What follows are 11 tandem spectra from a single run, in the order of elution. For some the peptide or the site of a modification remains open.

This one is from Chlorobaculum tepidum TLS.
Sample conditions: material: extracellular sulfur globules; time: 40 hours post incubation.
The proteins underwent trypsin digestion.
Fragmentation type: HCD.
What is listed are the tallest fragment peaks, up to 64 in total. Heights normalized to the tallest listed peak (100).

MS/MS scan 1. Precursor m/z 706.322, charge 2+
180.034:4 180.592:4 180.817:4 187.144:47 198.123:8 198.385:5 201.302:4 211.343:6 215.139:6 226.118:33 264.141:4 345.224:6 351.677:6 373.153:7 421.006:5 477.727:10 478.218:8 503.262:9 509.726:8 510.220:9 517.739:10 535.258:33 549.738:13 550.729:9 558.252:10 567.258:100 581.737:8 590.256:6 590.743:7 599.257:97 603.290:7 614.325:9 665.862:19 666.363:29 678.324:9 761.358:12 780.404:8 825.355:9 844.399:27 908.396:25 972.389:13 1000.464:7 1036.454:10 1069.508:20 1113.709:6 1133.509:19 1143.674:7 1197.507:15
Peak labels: y3 +GLR at 345.22; y6 +GM[Oxidation]E at 678.32; y8 +M[Dioxidation]M at 972.39; y9++ +Q at 550.73; y10 +P at 1197.51; y10++ at 599.26; b2 +TL at 215.14; y6-CH4SO at 614.33; y8-CH4SO at 908.40; y9-CH4SO at 1036.45; y10-CH4SO at 1133.51; y10-CH4SO++ at 567.26; y10-H2O++ at 590.26; y10-NH3++ at 590.74; a2 at 187.14
Peptide call: TLPQM[Dioxidation]MGM[Oxidation]EGLR (prob. 0.70); or TLPQMM[Dioxidation]GM[Oxidation]EGLR (prob. 0.20)
Protein's organism: Chlorobaculum tepidum

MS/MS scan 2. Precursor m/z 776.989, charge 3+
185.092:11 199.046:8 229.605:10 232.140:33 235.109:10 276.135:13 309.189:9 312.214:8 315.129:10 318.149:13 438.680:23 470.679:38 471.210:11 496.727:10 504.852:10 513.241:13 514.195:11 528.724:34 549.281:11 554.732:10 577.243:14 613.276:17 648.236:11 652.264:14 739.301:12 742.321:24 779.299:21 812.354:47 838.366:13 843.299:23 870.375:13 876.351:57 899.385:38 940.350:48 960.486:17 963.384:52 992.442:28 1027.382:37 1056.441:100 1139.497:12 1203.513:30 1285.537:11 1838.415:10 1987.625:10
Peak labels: y2 +GR at 232.14; y7 at 843.30; y8 +P at 940.35; y8++ at 470.68; y9 +S at 1027.38; y9++ at 514.20; b3 +M[Oxidation]AV at 318.15; b6 +SHA at 613.28; b7 +E at 742.32; b9 +AG at 870.38; b10++ +A at 471.21; b11 +D at 1056.44; b11++ at 528.72; b12 +F at 1203.51; b6-CH4SO at 549.28; b11-CH4SO at 992.44; int(SP) at 185.09; int(AGAD) at 315.13
Peptide call: M[Oxidation]AVSHAEAGADFVSPSDM[Dioxidation]MDGR (prob. 0.45); or M[Oxidation]AVSHAEAGADFVSPSDMM[Dioxidation]DGR (prob. 0.40)
Protein's organism: Chlorobaculum tepidum

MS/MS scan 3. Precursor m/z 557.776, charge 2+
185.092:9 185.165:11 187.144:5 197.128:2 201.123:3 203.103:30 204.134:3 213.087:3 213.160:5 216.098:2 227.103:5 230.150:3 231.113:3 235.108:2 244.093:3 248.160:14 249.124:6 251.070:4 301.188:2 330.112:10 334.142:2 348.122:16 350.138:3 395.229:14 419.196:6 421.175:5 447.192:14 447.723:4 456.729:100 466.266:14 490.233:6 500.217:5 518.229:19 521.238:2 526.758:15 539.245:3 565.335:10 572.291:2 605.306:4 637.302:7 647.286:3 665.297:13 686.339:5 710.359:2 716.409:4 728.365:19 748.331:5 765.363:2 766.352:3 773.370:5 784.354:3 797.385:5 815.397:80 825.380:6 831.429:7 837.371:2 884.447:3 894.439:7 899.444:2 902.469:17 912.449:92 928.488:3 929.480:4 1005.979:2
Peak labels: y2 +TK at 248.16; y3 +F at 395.23; y4 +A at 466.27; y5 +V at 565.34; y6 +M[Dioxidation] at 728.37; y7 +S at 815.40; y8 +P at 912.45; y8++ at 456.73; b2 +TT at 203.10; y2-H2O at 230.15; y6-H2O at 710.36; y7-H2O at 797.39; y8-H2O at 894.44; y8-H2O++ at 447.72; b2-H2O at 185.09; int(FT-H2O) at 231.11; int(FT) at 249.12; int(SM[Dioxidation]) at 251.07; int(PSM[Dioxidation]-H2O) at 330.11; int(M[Dioxidation]VA) at 334.14; int(PSM[Dioxidation]) at 348.12; int(SM[Dioxidation]V) at 350.14; int(SM[Dioxidation]VA) at 421.18; int(PSM[Dioxidation]V) at 447.19; int(PSM[Dioxidation]VA) at 518.23; int(PSM[Dioxidation]VAF) at 665.30
Peptide call: TTPSM[Dioxidation]VAFTK (prob. 0.85)
Elemental formula: C48H79N11O17S
Protein's organism: Chlorobaculum tepidum

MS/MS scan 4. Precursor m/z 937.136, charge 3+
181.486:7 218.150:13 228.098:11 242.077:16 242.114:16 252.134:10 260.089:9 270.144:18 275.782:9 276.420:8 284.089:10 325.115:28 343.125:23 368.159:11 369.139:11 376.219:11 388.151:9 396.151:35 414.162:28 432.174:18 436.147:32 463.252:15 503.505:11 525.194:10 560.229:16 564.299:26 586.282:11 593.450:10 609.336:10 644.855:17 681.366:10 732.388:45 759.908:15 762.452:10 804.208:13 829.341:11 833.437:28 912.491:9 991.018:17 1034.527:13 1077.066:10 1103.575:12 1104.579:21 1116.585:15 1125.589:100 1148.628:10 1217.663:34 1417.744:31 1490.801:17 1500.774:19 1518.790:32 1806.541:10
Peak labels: y2 +AK at 218.15; y4 +SA at 376.22; y5 +S at 463.25; y6 +T at 564.30; y8 +PA at 732.39; y9 +T at 833.44; y21++ at 991.02; y23++ +AT at 1077.07; y24++ +P at 1125.59; b3 +N[Deamidated]GS at 260.09; b5 +TA at 432.17; b6 +Q at 560.23; y24-H2O++ at 1116.59; b3-H2O at 242.08; b4-H2O at 343.13; b5-H2O at 414.16; int(PAT-H2O) at 252.13; int(PAT) at 270.14
Peptide call: N[Deamidated]GSTAQPATASPRPASPAIAETPATSSAAK (prob. 0.90)
Elemental formula: C117H193N35O45
Protein's organism: Chlorobaculum tepidum

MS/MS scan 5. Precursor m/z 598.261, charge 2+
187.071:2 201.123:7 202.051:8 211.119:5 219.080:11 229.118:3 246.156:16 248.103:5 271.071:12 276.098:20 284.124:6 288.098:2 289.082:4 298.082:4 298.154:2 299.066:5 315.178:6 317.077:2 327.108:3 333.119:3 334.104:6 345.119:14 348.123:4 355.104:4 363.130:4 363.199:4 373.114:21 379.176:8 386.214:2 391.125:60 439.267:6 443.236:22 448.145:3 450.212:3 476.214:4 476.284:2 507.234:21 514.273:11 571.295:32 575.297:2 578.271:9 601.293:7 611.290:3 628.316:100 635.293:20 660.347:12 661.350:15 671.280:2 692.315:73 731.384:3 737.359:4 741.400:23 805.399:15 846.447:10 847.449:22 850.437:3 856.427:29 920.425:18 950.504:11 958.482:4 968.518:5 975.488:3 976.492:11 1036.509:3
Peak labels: y3 +GM[Oxidation]R at 379.18; y4 +A at 450.21; y5 +G at 507.23; y6 +A at 578.27; y7 +G at 635.29; y8 +G at 692.32; y9 +L at 805.40; y10 +D at 920.43; b2 +GW[Dioxidation] at 276.10; b3 +D at 391.13; y3-CH4SO at 315.18; y4-CH4SO at 386.21; y5-CH4SO at 443.24; y6-CH4SO at 514.27; y7-CH4SO at 571.30; y8-CH4SO at 628.32; y9-CH4SO at 741.40; y10-CH4SO at 856.43; b3-H2O at 373.11; b7-H2O at 671.28; a2 at 248.10; a3 at 363.13
Peptide call: GW[Dioxidation]DLGGAGAGM[Oxidation]R (prob. 0.90)
Elemental formula: C48H74N16O18S
Protein's organism: Chlorobaculum tepidum

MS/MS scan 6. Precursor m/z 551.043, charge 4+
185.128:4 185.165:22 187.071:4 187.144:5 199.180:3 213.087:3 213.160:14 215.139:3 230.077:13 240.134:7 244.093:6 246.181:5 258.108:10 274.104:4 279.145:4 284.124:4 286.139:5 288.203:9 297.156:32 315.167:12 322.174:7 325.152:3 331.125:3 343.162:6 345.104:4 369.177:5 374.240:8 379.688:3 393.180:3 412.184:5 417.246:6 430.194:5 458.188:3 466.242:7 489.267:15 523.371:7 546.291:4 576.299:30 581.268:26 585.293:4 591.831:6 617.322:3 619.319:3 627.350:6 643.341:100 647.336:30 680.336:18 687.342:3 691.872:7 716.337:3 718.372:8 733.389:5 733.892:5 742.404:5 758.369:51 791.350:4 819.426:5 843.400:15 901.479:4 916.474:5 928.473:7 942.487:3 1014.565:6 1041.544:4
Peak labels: y2 +VK at 246.18; y4 +GA at 374.24; y5 +N[Deamidated] at 489.27; y6 +S at 576.30; y7 +A at 647.34; y8 +A at 718.37; y9 +T at 819.43; b2 +LV at 213.16; b9 at 1014.57; b11++ +PA at 591.83; b12++ +A at 627.35; b13++ +E at 691.87; y7-H2O++ at 315.17; y13-H2O++ at 585.29; b6-NH3++ at 343.16; b14-H2O++ at 733.39; a2 at 185.17; int(APA) at 240.13; int(N[Deamidated]GA) at 244.09; int(ASN[Deamidated]) at 274.10; int(ASN[Deamidated]G) at 331.13; int(PAAE) at 369.18; b14-H2O++ 13C at 733.89
Peptide call: LVMKDDKIAPAAETAASN[Deamidated]GAVK (prob. 0.98)
Elemental formula: C94H161N25O33S
Protein's organism: Chlorobaculum tepidum

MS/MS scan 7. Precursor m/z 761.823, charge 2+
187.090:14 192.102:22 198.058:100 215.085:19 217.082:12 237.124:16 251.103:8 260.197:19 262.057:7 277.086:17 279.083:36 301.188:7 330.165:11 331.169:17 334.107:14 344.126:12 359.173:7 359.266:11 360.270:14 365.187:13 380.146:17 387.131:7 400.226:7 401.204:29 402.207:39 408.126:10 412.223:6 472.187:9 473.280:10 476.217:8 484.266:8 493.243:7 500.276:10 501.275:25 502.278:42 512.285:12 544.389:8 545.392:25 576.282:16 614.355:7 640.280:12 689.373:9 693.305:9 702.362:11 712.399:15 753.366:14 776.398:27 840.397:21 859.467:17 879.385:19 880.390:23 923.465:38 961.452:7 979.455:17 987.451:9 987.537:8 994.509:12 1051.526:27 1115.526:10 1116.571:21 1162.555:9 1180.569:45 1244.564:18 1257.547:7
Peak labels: y5 at 640.28; y6 +L at 753.37; y7 +S at 840.40; y10 +GAF at 1115.53; y11 +E at 1244.56; b2 +MM[Oxidation] at 279.08; b3 +E at 408.13; b2-CH4SO at 215.09; b3-CH4SO at 344.13; b5-CH4SO at 472.19
Peptide call: MM[Oxidation]EGAFSLM[Dioxidation]QMAK (prob. 0.20); or M[Oxidation]MEGAFSLMQM[Dioxidation]AK (prob. 0.10); or M[Oxidation]MEGAFSLM[Dioxidation]QMAK (prob. 0.05)

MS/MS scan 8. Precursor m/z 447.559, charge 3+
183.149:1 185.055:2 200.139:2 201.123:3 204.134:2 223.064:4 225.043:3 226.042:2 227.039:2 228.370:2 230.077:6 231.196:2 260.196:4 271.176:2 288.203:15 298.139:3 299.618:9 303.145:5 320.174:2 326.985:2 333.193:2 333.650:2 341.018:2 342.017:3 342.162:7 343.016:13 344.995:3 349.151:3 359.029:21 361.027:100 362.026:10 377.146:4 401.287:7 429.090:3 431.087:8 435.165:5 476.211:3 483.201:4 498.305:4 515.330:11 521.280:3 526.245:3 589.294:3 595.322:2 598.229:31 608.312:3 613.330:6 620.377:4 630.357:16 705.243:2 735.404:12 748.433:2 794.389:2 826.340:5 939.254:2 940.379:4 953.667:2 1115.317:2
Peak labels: y2 +LR at 288.20; y3 +L at 401.29; y4 +N at 515.33; y5 +D at 630.36; b2 +YR at 320.17; b3 +M[Dioxidation] at 483.20; b4 +D at 598.23; b4++ at 299.62; b6 +ID at 826.34; b7 +N at 940.38; y2-NH3 at 271.18; y4-NH3 at 498.31; y5-NH3 at 613.33; b2-NH3 at 303.15; int(RM[Dioxidation]D) at 435.17
Peptide call: YRM[Dioxidation]DIDNLLR (prob. 0.90)
Elemental formula: C56H93N17O19S
Protein's organism: Chlorobaculum tepidum

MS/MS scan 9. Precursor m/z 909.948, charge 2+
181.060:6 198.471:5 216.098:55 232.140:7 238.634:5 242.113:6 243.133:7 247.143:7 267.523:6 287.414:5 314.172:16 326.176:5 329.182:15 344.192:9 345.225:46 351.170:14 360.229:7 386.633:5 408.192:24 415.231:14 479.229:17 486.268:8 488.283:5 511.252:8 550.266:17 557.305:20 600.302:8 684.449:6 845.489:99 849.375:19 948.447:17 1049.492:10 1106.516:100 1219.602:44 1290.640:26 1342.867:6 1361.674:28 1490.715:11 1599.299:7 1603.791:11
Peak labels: y2 +GR at 232.14; y3 +L at 345.23; y5 +PD at 557.31; y7 +M[Dioxidation]E at 849.38; y8 +V at 948.45; y9 +T at 1049.49; y10 +G at 1106.52; y11 +L at 1219.60; y12 +A at 1290.64; y13 +A at 1361.67; y14 +E at 1490.72; y15 +I at 1603.79; b2 +SQ at 216.10; b3 +I at 329.18; b6 +EAA at 600.30; b5-H2O at 511.25; int(IE) at 243.13; int(IEA) at 314.17
Peptide call: SQIEAALGTVM[Dioxidation]EPDLGR (prob. 0.90)
Elemental formula: C75H127N21O29S
Protein's organism: Chlorobaculum tepidum

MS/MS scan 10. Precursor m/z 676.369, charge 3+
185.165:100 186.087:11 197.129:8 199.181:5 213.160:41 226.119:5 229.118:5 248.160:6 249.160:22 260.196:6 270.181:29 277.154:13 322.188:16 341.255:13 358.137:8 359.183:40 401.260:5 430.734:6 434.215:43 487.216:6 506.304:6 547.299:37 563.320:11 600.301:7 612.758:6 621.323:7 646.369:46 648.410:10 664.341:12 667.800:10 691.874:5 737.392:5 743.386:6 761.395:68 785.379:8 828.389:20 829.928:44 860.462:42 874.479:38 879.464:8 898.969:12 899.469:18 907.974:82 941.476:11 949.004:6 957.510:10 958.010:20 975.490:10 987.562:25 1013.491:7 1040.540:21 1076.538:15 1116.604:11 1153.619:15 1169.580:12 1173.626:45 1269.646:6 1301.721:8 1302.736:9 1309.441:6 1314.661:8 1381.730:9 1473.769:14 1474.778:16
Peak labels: y3 +GW[Oxidation]R at 434.22; y4 +I at 547.30; y5 +V at 646.37; y6 +D at 761.40; y7 +I at 874.48; y8 +I at 987.56; y9 +E at 1116.60; y10 +G at 1173.63; y11 +K at 1301.72; y13 +GD at 1473.77; y13++ at 737.39; y15++ +GQ at 829.93; y16++ +V at 879.46; y17++ +G at 907.97; y18++ +V at 957.51; b2 +IV at 213.16; b3 +G at 270.18; b11 at 1040.54; b12 +I at 1153.62; b14 +ID at 1381.73; y2-H2O at 359.18; y6-H2O at 743.39; y17-H2O++ at 898.97; y17-NH3++ at 899.47; y18-NH3++ at 949.00; a2 at 185.17; int(GQ) at 186.09; int(ID) at 229.12; int(GQGD) at 358.14; y18++ 13C at 958.01; y13 13C at 1474.78
Peptide call: IVGVGQGDKGEIIDVIGW[Oxidation]R (prob. 0.70)

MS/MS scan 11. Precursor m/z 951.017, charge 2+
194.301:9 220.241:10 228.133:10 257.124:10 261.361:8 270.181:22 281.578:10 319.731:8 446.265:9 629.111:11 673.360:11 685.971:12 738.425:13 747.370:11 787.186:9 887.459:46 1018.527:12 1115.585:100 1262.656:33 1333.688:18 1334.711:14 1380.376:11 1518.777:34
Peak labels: y7 at 738.43; y10 +P[Oxidation]YT at 1115.59; y11 +F at 1262.66; y12 +A at 1333.69; y14 +GQ at 1518.78; b3 +VAV at 270.18; int(GQA) at 257.12
Peptide call: VAVIGQAFP[Oxidation]YTPIANPAR (prob. 0.30)